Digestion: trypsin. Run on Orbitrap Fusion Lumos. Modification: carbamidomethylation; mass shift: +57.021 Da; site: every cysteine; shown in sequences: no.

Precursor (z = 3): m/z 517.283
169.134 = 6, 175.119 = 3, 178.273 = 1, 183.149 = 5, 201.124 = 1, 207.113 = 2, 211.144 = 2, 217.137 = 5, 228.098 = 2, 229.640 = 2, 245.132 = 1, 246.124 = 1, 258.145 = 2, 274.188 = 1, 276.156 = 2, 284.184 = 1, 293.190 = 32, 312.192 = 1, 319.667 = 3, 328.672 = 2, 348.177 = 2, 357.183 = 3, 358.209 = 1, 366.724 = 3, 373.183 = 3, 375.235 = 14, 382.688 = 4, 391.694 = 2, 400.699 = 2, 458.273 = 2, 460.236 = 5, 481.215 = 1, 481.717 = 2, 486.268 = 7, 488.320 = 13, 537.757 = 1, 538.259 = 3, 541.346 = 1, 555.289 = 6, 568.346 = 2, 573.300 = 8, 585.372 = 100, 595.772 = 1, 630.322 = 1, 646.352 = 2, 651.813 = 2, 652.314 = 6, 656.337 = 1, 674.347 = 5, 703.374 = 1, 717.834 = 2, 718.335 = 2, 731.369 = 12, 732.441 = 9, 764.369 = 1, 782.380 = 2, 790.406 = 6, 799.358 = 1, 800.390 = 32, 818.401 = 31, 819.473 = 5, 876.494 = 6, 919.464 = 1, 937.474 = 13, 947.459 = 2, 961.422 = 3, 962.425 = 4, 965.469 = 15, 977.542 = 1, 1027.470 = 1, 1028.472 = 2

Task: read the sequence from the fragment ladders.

The precursor at m/z 517.283 with charge 3+ has a neutral mass of 1548.827 Da.

y ladder from the C-terminus, baseline water + proton = 19.018:
y1 175.119: +156.101 = R
y2 274.188: +99.069 = V
y3 375.235: +101.047 = T
y4 488.320: +113.085 = L/I
y5 585.372: +97.052 = P
y6 732.441: +147.069 = F
y7 819.473: +87.032 = S
y8 876.494: +57.021 = G
y9 977.542: +101.048 = T
Between the last y ion and the whole peptide (MH+): 572.29 = a stretch of undetermined residues

Take a proton (1.007) as the start and read the b series from the N-terminus:
b? 373.183: +372.176 = perhaps W + W
b? 486.268: +113.085 = L/I
b? 573.300: +87.032 = S
b? 674.347: +101.047 = T
b? 731.369: +57.022 = G
b? 818.401: +87.032 = S
b? 965.469: +147.068 = F

These singly charged ions give only part of the sequence: [372.176]LSTGSFPLTVR. L is written for L/I.

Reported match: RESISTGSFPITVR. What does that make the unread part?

RES accounts for the 372.176 gap (calc. 372.176).
Its calculated mass is 1548.826 Da, and the precursor gives 1548.827.

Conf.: confident, 99%
Interpreted peaks:
ion	m/z
y1	175.119
int(PI-CO)	183.149
int(SI)	201.124
int(PI)	211.144
y2	274.188
y5-H2O++	284.184
y5++	293.190
int(PIT)	312.192
b6-H2O++	328.672
b7-H2O++	357.183
y3-NH3	358.209
y6++	366.724
b3	373.183
y3	375.235
b8-H2O++	400.699
a4	458.273
b4	486.268
y4	488.320
b5-H2O	555.289
y5-NH3	568.346
b5	573.300
y5	585.372
b12-NH3++	630.322
a6	646.352
b6-H2O	656.337
b6	674.347
a7	703.374
b7	731.369
y6	732.441
a8	790.406
b8-H2O	800.390
b8	818.401
y7	819.473
y8	876.494
a9	937.474
b9-H2O	947.459
b9	965.469
y9	977.542